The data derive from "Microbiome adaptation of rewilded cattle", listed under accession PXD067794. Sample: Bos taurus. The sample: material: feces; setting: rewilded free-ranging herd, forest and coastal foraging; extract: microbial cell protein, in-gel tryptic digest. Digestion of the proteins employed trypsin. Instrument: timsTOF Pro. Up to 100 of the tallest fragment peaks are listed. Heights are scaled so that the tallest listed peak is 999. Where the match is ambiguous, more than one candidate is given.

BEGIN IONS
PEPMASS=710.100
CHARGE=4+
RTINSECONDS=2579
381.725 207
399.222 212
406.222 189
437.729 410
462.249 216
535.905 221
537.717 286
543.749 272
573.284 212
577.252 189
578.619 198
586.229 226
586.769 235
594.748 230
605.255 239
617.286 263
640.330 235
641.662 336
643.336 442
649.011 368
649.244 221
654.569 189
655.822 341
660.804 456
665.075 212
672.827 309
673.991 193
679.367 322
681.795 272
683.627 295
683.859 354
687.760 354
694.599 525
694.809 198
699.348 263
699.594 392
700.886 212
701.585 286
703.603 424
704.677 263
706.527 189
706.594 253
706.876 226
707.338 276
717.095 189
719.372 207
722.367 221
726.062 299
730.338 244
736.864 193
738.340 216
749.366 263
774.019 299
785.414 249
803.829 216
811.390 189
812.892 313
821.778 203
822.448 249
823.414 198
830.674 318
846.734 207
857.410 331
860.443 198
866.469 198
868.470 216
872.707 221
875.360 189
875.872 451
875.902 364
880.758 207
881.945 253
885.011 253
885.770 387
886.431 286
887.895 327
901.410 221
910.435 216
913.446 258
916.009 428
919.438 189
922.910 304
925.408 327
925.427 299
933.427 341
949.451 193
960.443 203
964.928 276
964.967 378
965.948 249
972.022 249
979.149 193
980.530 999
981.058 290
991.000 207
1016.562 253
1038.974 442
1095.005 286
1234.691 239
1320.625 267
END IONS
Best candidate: no peptide assigned
Observed mass: 2836.371 Da